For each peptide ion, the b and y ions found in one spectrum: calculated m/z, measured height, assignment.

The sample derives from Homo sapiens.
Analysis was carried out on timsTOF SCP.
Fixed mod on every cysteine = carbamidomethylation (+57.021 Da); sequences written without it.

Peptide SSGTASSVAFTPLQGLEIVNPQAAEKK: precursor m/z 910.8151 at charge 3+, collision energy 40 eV
333.140 (525) b4
404.178 (600) b5
475.287 (481) y4
491.210 (337) b6
677.310 (519) b8
748.347 (600) b9
771.436 (413) y7
867.991 (775) y16^2
885.479 (1000) y8
918.515 (844) y17^2
984.547 (175) y9
992.049 (656) y18^2
1027.568 (681) y19^2
1077.102 (431) y20^2
1164.134 (312) y22^2
1199.652 (556) y23^2

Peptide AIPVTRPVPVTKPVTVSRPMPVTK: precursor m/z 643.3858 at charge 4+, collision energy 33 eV
248.160 (956) y2
656.376 (798) y12^2
720.424 (1000) y13^2
820.482 (772) y15^2
915.508 (79) y8
1014.576 (263) y9
1112.654 (605) b21^2
1115.624 (298) y10
1455.905 (79) b14

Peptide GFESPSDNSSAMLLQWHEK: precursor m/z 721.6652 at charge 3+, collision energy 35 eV
205.097 (374) b2
276.155 (378) y2
300.150 (492) y4^2
334.140 (412) b3
413.214 (706) y3
420.722 (479) y6^2
421.172 (525) b4
477.264 (281) y7^2
518.225 (386) b5
578.303 (336) y9^2
599.294 (386) y4
605.257 (265) b6
621.819 (433) y10^2
665.335 (403) y11^2
722.356 (365) y12^2
727.352 (651) y5
779.870 (492) y13^2
823.386 (311) y14^2
834.326 (370) b8
840.436 (790) y6
871.912 (1000) y15^2
915.428 (349) y16^2
953.520 (370) y7
979.949 (433) y17^2
1008.391 (571) b10
1079.428 (286) b11
1084.561 (298) y8
1155.598 (198) y9
1242.630 (290) y10
1558.732 (277) y13

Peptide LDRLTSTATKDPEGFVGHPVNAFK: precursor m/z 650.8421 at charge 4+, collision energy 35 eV
294.181 (711) y2
365.218 (918) y3
479.261 (355) y4
480.261 (704) b9^2
484.769 (859) y9^2
498.303 (467) b4
544.309 (748) b10^2
578.330 (504) y5
599.351 (437) b5
601.822 (911) b11^2
650.349 (993) b12^2
651.336 (1000) y12^2
675.382 (689) y6
686.383 (459) b6
699.862 (867) y13^2
743.381 (748) b14^2
787.431 (163) b7
816.915 (593) b15^2
858.468 (548) b8
866.449 (437) b16^2
869.463 (526) y8
894.960 (467) b17^2
959.516 (763) b9
968.531 (230) y9
1087.611 (548) b10
1115.600 (348) y10
1301.664 (593) y12

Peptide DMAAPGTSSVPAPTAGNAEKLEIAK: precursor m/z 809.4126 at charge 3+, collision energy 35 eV
247.075 (114) b2
318.112 (1000) b3
331.234 (208) y3
389.149 (203) b4
460.277 (110) y4
486.202 (237) b5
536.803 (17) y10^2
573.361 (133) y5
671.372 (185) y13^2
706.891 (19) y14^2
731.303 (131) b8
755.417 (191) y15^2
804.951 (262) y16^2
830.498 (66) y7
848.467 (292) y17^2
891.983 (228) y18^2
901.535 (44) y8
917.403 (187) b10
942.507 (147) y19^2
971.018 (174) y20^2
1015.578 (160) y9
1019.544 (452) y21^2
1055.063 (212) y22^2
1072.600 (89) y10
1090.582 (104) y23^2